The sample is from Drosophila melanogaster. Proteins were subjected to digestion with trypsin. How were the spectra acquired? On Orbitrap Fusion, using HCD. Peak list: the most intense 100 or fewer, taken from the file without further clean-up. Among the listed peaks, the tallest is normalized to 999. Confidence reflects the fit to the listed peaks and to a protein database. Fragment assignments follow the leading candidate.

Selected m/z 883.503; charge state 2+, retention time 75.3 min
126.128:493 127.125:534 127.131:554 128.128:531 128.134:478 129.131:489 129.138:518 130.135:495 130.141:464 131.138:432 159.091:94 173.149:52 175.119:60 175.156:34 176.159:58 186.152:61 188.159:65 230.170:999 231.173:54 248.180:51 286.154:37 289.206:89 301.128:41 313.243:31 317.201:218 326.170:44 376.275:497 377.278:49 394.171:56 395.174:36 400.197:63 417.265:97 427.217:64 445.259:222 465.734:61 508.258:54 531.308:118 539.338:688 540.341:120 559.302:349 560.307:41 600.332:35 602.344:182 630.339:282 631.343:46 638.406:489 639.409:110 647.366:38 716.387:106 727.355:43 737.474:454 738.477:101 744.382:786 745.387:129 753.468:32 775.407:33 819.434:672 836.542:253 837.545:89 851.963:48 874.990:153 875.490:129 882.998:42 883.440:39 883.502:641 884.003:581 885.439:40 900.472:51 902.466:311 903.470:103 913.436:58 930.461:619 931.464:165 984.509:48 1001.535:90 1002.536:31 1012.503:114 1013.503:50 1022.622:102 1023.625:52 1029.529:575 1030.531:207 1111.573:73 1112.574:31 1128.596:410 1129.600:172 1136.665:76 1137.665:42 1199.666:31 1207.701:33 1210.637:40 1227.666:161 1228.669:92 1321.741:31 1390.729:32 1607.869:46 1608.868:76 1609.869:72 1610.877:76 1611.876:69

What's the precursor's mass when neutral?
A neutral mass of 1764.991 Da follows from (m/z − 1.00728) × 2.

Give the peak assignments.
[(376.275, "y1 +K(+229.16)"), (539.338, "y2 +Y"), (638.406, "y3 +V"), (737.474, "y4 +V"), (836.542, "y5 +V"), (1022.622, "y6 +W"), (1136.665, "y7 +N"), (1207.701, "y8 +A"), (1321.741, "y9 +N"), (317.201, "b1 +(+229.16)-S"), (445.259, "b2 +Q"), (559.302, "b3 +N"), (630.339, "b4 +A"), (744.382, "b5 +N"), (930.461, "b6 +W"), (1029.529, "b7 +V"), (1128.596, "b8 +V"), (1227.666, "b9 +V"), (1390.729, "b10 +Y"), (727.355, "b5-NH3"), (913.436, "b6-NH3"), (1012.503, "b7-NH3"), (1111.573, "b8-NH3"), (1210.637, "b9-NH3"), (289.206, "a1"), (417.265, "a2"), (531.308, "a3"), (602.344, "a4"), (716.387, "a5"), (902.466, "a6"), (1001.535, "a7"), (1199.666, "a9"), (874.990, "p-NH3²⁺"), (883.502, "p²⁺"), (286.154, "int. WV"), (301.128, "int. NW"), (400.197, "int. NWV"), (159.091, "immonium W"), (230.170, "tag ion"), (126.128, "reporter"), (127.125, "reporter"), (127.131, "reporter"), (128.128, "reporter"), (128.134, "reporter"), (129.131, "reporter"), (129.138, "reporter"), (130.135, "reporter"), (130.141, "reporter"), (131.138, "reporter"), (231.173, "tag ion+i"), (377.278, "y1+i"), (540.341, "y2+i"), (560.307, "b3+i"), (631.343, "b4+i"), (639.409, "y3+i"), (738.477, "y4+i"), (745.387, "b5+i"), (837.545, "y5+i"), (875.490, "p-NH3²⁺+i"), (884.003, "p²⁺+i"), (903.470, "a6+i"), (931.464, "b6+i"), (1002.536, "a7+i"), (1013.503, "b7-NH3+i"), (1023.625, "y6+i"), (1030.531, "b7+i"), (1112.574, "b8-NH3+i"), (1129.600, "b8+i"), (1137.665, "y7+i"), (1228.669, "b9+i")]

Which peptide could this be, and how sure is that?
(+229.16)-SQNANWVVVYK(+229.16)
Assignment confidence: 99%